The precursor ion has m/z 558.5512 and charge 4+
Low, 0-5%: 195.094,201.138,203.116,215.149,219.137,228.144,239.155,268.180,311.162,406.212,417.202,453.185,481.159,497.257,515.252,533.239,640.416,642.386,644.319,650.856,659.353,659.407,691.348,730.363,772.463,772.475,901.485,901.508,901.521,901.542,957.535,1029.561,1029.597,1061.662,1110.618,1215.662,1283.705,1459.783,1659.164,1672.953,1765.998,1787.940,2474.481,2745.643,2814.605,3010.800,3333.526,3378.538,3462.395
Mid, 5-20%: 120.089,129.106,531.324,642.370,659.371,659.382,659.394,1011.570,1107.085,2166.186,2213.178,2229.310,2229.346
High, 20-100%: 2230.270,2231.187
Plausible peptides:
  EEM[Oxidation]RKLQATVQELQKRLD (confidence 0.90)
Formula: C93H163N29O32S
Calculated monoisotopic mass: 2230.1740 Da
Precursor mass error: +0.8 ppm
Explained intensity: 38%
Bond coverage: 6 of 17
Species: Homo sapiens
Fragment ions: b7(3+) 311.16; y4 531.32; y11(2+) 650.86; y5 659.38; b12(2+) 730.36; y6 772.46; y7 901.51; y8-18 1011.57; y8 1029.56; y9-18 1110.62; y11-17 1283.71; precursor 2231.19

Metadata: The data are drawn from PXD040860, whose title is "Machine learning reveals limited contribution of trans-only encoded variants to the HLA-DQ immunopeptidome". Derived from Homo sapiens. The samples were not digested with a protease. MS used: TripleTOF 5600.